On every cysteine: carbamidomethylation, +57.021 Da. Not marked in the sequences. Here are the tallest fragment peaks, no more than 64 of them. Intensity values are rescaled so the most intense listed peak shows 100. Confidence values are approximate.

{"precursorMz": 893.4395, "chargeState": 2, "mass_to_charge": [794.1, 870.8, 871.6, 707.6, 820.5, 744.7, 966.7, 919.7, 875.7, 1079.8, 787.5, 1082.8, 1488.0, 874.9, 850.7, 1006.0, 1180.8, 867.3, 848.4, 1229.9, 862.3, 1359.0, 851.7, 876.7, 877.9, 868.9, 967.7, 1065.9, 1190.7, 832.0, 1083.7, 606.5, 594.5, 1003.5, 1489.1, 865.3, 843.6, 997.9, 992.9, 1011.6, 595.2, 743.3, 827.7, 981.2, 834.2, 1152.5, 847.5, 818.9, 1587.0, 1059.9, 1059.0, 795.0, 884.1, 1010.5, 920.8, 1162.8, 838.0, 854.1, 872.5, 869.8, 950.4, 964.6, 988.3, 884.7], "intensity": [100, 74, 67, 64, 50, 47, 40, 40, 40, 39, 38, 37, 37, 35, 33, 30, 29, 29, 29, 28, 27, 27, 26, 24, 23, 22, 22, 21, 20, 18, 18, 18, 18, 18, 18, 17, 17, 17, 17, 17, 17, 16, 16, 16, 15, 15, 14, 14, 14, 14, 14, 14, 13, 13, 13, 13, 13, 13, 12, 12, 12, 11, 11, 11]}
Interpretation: AQVEEFYVITWESGK
Confidence: almost certain, 99%
Alternative assignments: none found
PTMs: none; Mass error: +1.3 ppm; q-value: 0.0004; Observed mass: 1784.864 Da
Labelled peaks: 606.5 = y5+, 707.6 = y6+, 744.7 = y12++, 794.1 = y13++, 820.5 = y7+, 884.7 = precursor-H2O++, 919.7 = y8+, 920.8 = y8+ iso1, 966.7 = b8+, 967.7 = b8+ iso1, 1079.8 = b9+, 1082.8 = y9+, 1083.7 = y9+ iso1, 1162.8 = b10-H2O+, 1180.8 = b10+, 1229.9 = y10+, 1359.0 = y11+, 1488.0 = y12+, 1489.1 = y12+ iso1, 1587.0 = y13+

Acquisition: The sample was obtained from Selaginella moellendorffii. Conditions of this sample: run type: fraction series; material: green tissue; extract: native protein extract, size exclusion chromatography; fraction: SEC fraction 33. The enzyme used for digestion was trypsin. Acquisition instrument: Orbitrap Fusion Lumos. Fragment tolerance: 0.5 m/z.